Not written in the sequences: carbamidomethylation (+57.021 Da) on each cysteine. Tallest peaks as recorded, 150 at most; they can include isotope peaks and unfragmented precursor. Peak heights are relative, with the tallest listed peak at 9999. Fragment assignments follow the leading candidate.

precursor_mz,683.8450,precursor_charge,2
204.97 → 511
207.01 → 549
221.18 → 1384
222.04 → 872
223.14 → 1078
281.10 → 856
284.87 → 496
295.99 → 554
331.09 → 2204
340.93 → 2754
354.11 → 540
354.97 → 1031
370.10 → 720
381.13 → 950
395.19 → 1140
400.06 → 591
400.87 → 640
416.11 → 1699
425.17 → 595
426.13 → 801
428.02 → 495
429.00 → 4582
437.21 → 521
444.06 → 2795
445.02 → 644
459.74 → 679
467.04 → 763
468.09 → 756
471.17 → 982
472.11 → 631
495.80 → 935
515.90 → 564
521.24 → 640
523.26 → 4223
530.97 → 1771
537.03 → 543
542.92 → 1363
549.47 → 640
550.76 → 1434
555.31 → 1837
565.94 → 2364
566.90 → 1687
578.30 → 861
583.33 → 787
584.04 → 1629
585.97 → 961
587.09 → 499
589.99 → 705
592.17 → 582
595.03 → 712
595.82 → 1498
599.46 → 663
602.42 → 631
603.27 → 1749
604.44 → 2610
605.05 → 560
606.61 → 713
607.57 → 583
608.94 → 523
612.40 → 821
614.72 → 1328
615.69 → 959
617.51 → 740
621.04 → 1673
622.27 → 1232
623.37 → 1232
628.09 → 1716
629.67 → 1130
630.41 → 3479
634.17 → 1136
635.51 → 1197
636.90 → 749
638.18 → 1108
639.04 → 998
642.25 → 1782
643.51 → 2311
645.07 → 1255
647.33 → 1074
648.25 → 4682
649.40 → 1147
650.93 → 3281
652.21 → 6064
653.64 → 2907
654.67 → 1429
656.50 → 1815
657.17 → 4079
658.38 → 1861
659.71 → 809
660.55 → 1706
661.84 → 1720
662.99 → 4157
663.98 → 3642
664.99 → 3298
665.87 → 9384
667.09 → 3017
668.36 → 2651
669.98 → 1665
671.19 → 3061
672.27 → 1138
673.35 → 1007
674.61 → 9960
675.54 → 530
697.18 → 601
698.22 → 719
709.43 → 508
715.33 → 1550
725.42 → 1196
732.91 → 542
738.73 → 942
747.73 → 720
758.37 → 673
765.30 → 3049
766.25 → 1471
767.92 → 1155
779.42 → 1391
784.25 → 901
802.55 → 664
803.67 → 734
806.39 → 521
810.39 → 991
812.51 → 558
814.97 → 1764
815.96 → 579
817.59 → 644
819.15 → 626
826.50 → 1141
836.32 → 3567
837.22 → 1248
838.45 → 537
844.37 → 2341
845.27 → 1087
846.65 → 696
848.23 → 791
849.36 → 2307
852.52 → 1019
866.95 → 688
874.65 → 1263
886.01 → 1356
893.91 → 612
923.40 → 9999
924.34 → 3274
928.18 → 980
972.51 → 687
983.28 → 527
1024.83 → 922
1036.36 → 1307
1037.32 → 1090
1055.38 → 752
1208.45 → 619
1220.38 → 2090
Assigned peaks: 395.19 [y3]; 523.26 [y4]; 652.21 [y5]; 765.30 [y6]; 836.32 [y7]; 923.40 [y8]; 1036.36 [y9]; 1208.45 [y11]; 331.09 [b4]; 444.06 [b5]; 715.33 [b8]; 844.37 [b9]; 1220.38 [b12]; 634.17 [y5-H2O]; 426.13 [b5-H2O]; 697.18 [b8-H2O]; 416.11 [a5]; 674.61 [prec-H2O²⁺]; 445.02 [b5 isotope]; 766.25 [y6 isotope]; 837.22 [y7 isotope]; 845.27 [b9 isotope]; 924.34 [y8 isotope]; 1037.32 [y9 isotope]
Top hit: SAGDISAIEQFTK (99%)
PTMs: none; Formula: C59H95N15O22; Calculated monoisotopic mass: 1365.6776 Da; Order not shown by the fragments: S1-A2, G3-D4, F11-T12

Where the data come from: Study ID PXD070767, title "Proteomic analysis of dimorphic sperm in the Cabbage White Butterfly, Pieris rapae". The biological material was derived from Pieris rapae rapae. The study characterizes the sperm proteome of the Cabbage White butterfly, comparing fertilizing eupyrene sperm with anucleate apyrene sperm. Sperm morphs were separated by panning from wild-caught adult males, pooled three males per biological replicate (six per morph), and analyzed label-free with technical replicates. The proteins underwent trypsin digestion. Note that the data were acquired on Orbitrap Fusion Lumos with CID fragmentation. Fragment masses are of low resolution, good to about 0.5 m/z.